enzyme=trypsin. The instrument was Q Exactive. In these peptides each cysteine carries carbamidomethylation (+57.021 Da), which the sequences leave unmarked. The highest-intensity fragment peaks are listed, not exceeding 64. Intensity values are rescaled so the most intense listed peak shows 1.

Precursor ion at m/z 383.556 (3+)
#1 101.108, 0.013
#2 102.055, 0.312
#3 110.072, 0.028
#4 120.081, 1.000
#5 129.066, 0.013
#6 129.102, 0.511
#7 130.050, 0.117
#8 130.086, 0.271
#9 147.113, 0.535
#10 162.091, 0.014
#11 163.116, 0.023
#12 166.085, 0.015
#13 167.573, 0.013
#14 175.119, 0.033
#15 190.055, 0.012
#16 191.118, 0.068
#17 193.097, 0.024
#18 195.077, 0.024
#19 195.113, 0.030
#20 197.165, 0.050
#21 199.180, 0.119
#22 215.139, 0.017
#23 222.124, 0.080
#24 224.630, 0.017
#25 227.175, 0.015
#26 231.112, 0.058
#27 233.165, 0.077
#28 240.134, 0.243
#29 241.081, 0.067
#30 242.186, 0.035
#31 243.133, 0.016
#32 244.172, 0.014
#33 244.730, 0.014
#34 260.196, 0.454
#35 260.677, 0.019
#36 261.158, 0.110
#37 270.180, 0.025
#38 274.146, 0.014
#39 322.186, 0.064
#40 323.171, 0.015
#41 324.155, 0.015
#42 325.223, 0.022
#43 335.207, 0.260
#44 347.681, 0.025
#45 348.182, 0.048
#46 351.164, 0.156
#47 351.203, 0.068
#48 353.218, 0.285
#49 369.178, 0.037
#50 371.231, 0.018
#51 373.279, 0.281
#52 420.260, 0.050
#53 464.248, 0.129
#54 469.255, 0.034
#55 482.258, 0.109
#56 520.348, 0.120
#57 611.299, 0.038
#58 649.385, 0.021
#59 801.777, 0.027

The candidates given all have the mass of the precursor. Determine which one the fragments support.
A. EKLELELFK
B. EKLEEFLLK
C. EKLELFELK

Chosen: B (EKLEEFLLK). The b and y ions that match come to 3 for A, 7 for B and 4 for C.

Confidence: 0.99
Peaks accounted for:
- 101.108: imm K
- 102.055: a1
- 120.081: imm F
- 129.102: y1-H2O
- 130.086: y1-NH3
- 147.113: y1
- 199.180: internal LL-CO
- 215.139: internal LE-CO
- 227.175: internal LL
- 233.165: internal FL-CO
- 240.134: b2-H2O
- 242.186: y2-H2O
- 243.133: internal LE
- 260.196: y2
- 260.677: y4²⁺
- 261.158: internal FL
- 353.218: b3-H2O
- 371.231: b3
- 373.279: y3
- 482.258: b4-H2O
- 520.348: y4
- 611.299: b5-H2O
- 649.385: y5